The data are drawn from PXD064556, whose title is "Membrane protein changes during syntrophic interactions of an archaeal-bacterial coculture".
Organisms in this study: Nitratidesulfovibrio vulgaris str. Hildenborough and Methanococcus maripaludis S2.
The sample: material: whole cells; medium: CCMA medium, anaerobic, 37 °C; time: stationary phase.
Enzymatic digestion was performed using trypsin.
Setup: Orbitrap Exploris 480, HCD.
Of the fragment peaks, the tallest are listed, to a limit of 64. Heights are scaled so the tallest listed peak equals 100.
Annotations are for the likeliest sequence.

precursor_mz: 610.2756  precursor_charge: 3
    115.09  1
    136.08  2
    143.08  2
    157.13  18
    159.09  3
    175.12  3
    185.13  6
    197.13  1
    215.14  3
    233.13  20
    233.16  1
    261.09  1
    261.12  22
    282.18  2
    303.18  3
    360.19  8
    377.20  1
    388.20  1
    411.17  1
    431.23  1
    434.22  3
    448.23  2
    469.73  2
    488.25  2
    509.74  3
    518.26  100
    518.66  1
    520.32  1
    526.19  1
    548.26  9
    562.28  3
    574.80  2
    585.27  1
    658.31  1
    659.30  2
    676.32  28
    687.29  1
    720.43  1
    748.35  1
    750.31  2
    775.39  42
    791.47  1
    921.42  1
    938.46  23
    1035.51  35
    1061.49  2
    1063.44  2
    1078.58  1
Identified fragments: 175.12 is y1, 377.20 is y3, 448.23 is y4, 562.28 is y5, 748.35 is y6, 1061.49 is y9, 750.31 is b7-H2O, 1063.44 is b10-H2O, 215.14 is a2, 159.09 is immonium W
Proposed sequence: EIDASHDPTDWNAAMR
How sure: good
Modified residues: none; Chemical formula: C76H113N23O28S; Theoretical neutral mass: 1827.7846 Da; Explained intensity: 6%; Bonds covered: 6 of 15; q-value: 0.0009; Neutral mass: 1827.805 Da
Likely co-fragmented peptide: ALPYVQNMQR (2+), giving 185.13 is b2, 282.18 is b3, 303.18 is y2, 434.22 is y3, 548.26 is y4, 676.32 is y5, 775.39 is y6, 938.46 is y7, 1035.51 is y8